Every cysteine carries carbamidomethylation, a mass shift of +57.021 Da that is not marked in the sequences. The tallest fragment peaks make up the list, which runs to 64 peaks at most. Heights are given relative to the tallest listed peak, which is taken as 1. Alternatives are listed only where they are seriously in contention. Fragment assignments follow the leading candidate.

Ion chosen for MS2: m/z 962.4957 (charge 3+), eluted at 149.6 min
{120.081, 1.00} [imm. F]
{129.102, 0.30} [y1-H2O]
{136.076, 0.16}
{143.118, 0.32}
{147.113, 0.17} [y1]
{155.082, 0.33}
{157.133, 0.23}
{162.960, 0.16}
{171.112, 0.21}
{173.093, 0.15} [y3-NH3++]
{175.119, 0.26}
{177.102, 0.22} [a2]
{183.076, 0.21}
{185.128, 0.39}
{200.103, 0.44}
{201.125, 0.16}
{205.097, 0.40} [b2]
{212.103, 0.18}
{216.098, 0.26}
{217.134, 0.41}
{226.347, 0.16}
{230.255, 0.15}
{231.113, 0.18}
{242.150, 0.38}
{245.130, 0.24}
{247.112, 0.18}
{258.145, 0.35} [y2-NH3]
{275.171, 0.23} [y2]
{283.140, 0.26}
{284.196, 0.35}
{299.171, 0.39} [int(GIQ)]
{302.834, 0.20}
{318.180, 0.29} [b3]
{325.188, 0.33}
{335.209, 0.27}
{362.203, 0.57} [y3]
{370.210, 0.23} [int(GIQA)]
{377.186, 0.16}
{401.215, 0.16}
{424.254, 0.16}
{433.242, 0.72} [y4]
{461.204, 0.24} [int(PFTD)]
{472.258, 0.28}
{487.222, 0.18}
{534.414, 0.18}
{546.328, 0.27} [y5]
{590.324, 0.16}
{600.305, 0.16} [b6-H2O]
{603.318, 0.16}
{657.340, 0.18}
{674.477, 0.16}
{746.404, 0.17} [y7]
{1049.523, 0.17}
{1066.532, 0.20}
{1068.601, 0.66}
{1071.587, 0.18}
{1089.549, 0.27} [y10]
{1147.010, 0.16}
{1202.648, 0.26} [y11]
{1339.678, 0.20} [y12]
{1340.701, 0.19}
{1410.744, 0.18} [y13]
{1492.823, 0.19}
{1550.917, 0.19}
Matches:
* FGIQATPFTDGLNLAHIQSQAEIASQK	90%
Chemical formula: C128H201N35O41; Calculated monoisotopic mass: 2884.4719 Da; Mass error: -2.3 ppm; Intensity explained: 40%; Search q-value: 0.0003; Protein match: Methionine gamma-lyase (PMI1248, B4ETX8); Taxon: Proteus mirabilis

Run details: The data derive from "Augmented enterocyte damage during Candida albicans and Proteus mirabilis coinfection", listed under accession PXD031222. Species listed for the study: Candida albicans and Proteus mirabilis HI4320. Sample conditions: strain: HI4320; medium: KBM cell culture medium; treatment: none (unconditioned medium); time: 5 h. Proteolysis was carried out with trypsin. Instrument = Q Exactive HF.